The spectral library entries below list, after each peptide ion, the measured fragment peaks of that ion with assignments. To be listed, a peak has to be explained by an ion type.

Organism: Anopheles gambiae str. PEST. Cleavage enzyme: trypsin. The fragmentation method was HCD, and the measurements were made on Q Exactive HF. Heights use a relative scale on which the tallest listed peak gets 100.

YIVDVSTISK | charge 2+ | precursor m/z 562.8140
86.097	34	imm(L/I)
129.102	6	y1-H2O+
130.086	5	y1-NH3+
136.076	100	imm(Y)
234.143	3	y2+
249.159	85	a2+
277.154	24	b2+
535.309	3	y5+
634.372	3	y6+
749.398	10	y7+
848.477	16	y8+
Est. probability: 99%

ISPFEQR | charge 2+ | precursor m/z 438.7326
70.066	69	imm(P)
86.097	100	imm(L/I)
120.081	4	imm(F)
173.128	29	a2+
175.119	12	y1+
201.123	15	b2+
217.133	22	internal-PF-CO
245.128	4	internal-PF
303.179	19	y2+
338.674	17	y5++
374.172	3	internal-PFE
432.221	22	y3+
579.290	43	y4+
676.342	35	y5+
763.373	4	y6+
Est. probability: 99%

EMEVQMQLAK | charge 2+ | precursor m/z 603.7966
86.097	48	imm(L/I)
102.056	100	a1+
129.103	44	y1-H2O+
218.151	53	y2+
233.096	90	a2+
243.079	83	b2-H2O+
331.235	41	y3+
590.333	66	y5+
701.361	43	y6-NH3+
718.396	60	y6+
817.460	42	y7+
Est. probability: 99%

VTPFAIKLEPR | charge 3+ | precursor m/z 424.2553
120.081	24	imm(F)
173.128	77	a2+
175.121	43	y1+
201.123	30	b2+
217.134	61	internal-PF-CO
219.113	11	internal-FA
245.128	42	internal-PF
272.172	100	y2+
316.165	52	internal-PFA
401.212	10	y3+
487.292	10	y8++
514.298	35	y4+
535.822	8	y9++
642.391	41	y5+
755.481	19	y6+
826.515	39	y7+
973.580	14	y8+
Est. probability: 99%